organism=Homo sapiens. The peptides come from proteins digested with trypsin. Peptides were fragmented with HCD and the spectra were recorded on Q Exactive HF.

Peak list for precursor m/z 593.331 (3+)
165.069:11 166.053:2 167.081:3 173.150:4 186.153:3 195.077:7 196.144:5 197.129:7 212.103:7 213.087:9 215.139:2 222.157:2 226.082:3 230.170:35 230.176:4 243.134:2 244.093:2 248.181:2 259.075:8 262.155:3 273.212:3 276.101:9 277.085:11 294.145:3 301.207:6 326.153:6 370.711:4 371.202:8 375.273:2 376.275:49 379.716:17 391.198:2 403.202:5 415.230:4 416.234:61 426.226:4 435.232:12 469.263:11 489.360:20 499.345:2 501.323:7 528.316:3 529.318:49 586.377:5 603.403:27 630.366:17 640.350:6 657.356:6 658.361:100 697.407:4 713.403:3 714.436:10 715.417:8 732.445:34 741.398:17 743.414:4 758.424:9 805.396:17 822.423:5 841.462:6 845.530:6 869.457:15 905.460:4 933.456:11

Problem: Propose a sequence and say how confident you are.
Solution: (tmt)-ADLEM(ox)QIENLK(tmt) (99%)

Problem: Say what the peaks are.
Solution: LE-CO internal at 215.139; EN-H2O internal at 226.082; intact tag at 230.170; LE internal at 243.134; EN internal at 244.093; EM(ox)-H2O internal at 259.075; a1 at 273.212; M(ox)Q internal at 276.101; EM(ox) internal at 277.085; b1 at 301.207; y1 at 376.275; b2 at 416.234; y2 at 489.360; a3 at 501.323; b3 at 529.318; y3-NH3 at 586.377; y3 at 603.403; a4 at 630.366; b4-H2O at 640.350; b4 at 658.361; y4-H2O at 714.436; y4-NH3 at 715.417; y4 at 732.445; b5-CH4SO at 741.398; b5 at 805.396; y5 at 845.530; b6-CH4SO at 869.457; a6 at 905.460; b6 at 933.456